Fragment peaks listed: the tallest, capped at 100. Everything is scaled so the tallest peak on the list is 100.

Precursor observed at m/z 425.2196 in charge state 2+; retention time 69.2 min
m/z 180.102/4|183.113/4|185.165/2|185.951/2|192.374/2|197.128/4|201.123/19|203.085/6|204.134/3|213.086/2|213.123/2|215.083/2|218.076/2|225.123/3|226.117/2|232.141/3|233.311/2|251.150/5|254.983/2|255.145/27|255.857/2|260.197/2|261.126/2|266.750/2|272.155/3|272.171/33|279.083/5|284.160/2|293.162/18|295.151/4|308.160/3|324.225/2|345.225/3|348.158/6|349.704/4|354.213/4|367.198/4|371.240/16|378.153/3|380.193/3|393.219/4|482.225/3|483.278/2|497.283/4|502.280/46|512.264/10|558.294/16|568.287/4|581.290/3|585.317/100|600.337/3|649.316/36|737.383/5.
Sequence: SIM[Oxidation]MVPR
Assignment confidence: 0.99
Lower-ranked matches: none
PTMs: oxidation on M3 | Chemical formula: C35H64N10O10S2 | Monoisotopic mass: 848.4248 Da | Error: -0.2 ppm | Intensity explained: 69% | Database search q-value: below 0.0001 | Source protein: Large ribosomal subunit protein uL5 (rplE, Q8KAI4) | Protein positions: 25-31 | Taxon: Chlorobaculum tepidum | Stretches of unproven order: S1-I2, P6-R7
Labelled peaks: b2-18 (183.11); internal-VP (197.13); b2 (201.12); y2-17 (255.15); internal-IM[Oxidation] (261.13); y2 (272.17); internal-M[Oxidation]M (279.08); b3-64 (284.16); b3 (348.16); y3-17 (354.21); y3 (371.24); internal-M[Oxidation]MV (378.15); prec-64(2+) (393.22); y4 (502.28); y5-64 (585.32); y5 (649.32)

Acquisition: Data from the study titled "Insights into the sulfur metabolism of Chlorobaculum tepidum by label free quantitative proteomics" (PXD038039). Origin (species): Chlorobaculum tepidum TLS. Sample details: material: whole cell lysate; time: 40 hours post incubation. Enzyme used for proteolysis: trypsin. Fragmentation type: HCD.